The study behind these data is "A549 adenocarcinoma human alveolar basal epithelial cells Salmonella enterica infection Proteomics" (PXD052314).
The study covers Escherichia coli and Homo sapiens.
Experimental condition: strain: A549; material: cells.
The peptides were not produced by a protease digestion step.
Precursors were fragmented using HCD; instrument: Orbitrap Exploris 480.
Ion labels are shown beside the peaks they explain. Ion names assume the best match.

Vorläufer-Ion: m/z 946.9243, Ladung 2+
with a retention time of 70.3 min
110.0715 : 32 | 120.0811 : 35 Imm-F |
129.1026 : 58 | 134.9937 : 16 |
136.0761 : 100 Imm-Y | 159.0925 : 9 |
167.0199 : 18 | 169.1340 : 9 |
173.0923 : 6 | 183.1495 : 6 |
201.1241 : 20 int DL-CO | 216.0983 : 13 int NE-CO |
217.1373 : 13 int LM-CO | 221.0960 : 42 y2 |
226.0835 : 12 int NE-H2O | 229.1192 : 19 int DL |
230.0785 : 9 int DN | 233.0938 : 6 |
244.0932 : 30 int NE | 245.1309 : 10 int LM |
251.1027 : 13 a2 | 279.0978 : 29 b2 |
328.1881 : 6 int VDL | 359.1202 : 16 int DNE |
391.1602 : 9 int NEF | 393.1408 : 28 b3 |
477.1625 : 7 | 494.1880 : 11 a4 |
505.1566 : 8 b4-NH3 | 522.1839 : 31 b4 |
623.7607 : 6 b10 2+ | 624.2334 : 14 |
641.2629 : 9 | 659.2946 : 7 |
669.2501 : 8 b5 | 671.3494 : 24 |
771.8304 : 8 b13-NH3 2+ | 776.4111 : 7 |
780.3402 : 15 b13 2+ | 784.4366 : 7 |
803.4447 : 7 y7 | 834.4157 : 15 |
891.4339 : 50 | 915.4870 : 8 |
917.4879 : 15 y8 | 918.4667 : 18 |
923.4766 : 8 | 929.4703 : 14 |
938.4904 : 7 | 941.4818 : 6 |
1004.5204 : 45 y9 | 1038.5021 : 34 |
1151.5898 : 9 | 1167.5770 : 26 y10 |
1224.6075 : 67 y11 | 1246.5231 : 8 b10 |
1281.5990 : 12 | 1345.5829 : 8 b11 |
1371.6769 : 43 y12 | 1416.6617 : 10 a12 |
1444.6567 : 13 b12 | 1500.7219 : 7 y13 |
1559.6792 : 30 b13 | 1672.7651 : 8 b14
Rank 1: YDNEFGYSNRVVDLMA
Confidence: 0.99
Elemental formula: C83H121N21O28S
Theoretical neutral mass: 1891.8411 Da
Error: -3.7 ppm
Intensity explained: 65%
Cleavages seen: 13 of 15
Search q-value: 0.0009
From protein: Glyceraldehyde-3-phosphate dehydrogenase (GAPDH, P04406)
Taxon: Homo sapiens
Order not shown by the fragments: Y1-D2, M15-A16